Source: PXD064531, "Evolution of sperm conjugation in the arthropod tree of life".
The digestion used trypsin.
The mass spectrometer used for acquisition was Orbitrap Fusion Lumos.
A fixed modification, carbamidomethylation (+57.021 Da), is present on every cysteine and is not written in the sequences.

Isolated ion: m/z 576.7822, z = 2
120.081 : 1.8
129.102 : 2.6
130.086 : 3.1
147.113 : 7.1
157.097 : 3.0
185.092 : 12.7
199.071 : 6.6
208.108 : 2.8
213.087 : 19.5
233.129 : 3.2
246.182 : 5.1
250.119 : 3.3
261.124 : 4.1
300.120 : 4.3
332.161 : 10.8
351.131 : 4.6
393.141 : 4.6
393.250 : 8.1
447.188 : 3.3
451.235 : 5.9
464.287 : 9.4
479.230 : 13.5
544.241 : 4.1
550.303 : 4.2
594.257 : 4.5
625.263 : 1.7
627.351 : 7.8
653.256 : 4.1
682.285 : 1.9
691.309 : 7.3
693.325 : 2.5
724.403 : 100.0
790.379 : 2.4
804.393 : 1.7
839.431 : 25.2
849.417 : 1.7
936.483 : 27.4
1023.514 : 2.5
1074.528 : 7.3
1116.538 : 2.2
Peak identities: y1 = 147.113 | y2 = 246.182 | y3 = 393.250 | y4 = 464.287 | y5 = 627.351 | y6 = 724.403 | y7 = 839.431 | y8 = 936.483 | y9 = 1023.514 | y1-18 = 129.102 | y1-17 = 130.086 | b2-18 = 199.071 | int. SP-28 = 157.097 | int. SP = 185.092 | int. PD = 213.087 | int. PY-28 = 233.129 | int. PY = 261.124 | int. SPD = 300.120 | int. PYA = 332.161 | int. DPYA = 447.188 | int. PYAF = 479.230 | int. PDPYA = 544.241 | int. PDPYAF = 691.309 | F immonium = 120.081
Peptide: (+42.01)-SSPDPYAFVK (confident)
Theoretical neutral mass: 1151.5499 Da
Mass error: -0.0 ppm
Backbone bonds with an ion: 9 of 9
Protein match: ADP/ATP translocase (g.14625, A0A1B6FIQ2)
Residues: 2-11
Measured neutral mass: 1151.550 Da